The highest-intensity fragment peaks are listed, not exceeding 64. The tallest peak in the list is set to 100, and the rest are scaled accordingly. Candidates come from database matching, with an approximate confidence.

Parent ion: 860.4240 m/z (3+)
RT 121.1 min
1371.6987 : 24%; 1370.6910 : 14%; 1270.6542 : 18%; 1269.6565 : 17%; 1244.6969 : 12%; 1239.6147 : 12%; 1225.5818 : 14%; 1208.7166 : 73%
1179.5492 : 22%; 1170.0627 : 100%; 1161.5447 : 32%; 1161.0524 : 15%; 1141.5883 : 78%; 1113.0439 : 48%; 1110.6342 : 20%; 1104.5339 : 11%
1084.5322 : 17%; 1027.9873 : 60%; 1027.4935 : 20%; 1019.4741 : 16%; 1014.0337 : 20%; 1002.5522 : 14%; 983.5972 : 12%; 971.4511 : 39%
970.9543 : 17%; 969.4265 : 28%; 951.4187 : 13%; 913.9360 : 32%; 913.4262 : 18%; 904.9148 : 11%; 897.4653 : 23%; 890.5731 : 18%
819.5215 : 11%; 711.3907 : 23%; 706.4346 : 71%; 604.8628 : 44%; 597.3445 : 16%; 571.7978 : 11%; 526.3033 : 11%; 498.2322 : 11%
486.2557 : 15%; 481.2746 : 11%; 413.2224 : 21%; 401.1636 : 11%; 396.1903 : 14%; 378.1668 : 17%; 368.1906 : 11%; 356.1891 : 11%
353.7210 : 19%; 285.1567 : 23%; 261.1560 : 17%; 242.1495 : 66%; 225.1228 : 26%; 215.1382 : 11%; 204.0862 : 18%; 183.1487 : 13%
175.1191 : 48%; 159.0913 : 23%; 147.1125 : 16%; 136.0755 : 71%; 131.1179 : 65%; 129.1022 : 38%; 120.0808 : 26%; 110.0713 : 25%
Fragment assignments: 175.1191 = y1 +R; 597.3445 = y5; 711.3907 = y6 +N; 897.4653 = y7 +W; 1141.5883 = y9 +PF; 1269.6565 = y10 +Q; 1370.6910 = y11 +T; 913.4262 = y15²⁺; 970.9543 = y16²⁺ +D; 242.1495 = b2 +LQ; 356.1891 = b3 +N; 413.2224 = b4 +G; 526.3033 = b5 +L; 1027.4935 = b18²⁺; 904.9148 = y15-NH3²⁺; 1161.0524 = y20-NH3²⁺; 225.1228 = b2-NH3; 396.1903 = b4-NH3; 285.1567 = int. NGL; 110.0713 = imm(H); 120.0808 = imm(F); 159.0913 = imm(W); 913.9360 = y15²⁺ M+1; 1161.5447 = y20-NH3²⁺ M+1; 1270.6542 = y10 M+1; 1371.6987 = y11 M+1
Best hit: LQNGLLDC[Carbamidomethyl]ASHTQPFWNALTHR
Estimated confidence: 99%
Formula: C113H171N35O33S
Theoretical neutral mass: 2578.2499 Da
Precursor mass error: +0.1 ppm
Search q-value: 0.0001
Taxon: Mus musculus
Neutral mass: 2578.250 Da

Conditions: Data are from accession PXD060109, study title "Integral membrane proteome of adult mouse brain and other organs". Sample: Mus musculus. Sample conditions: genotype: wild type; material: intestine; extract: integral membrane fraction (carbonate-extracted); time: adult. Protein cleavage by trypsin.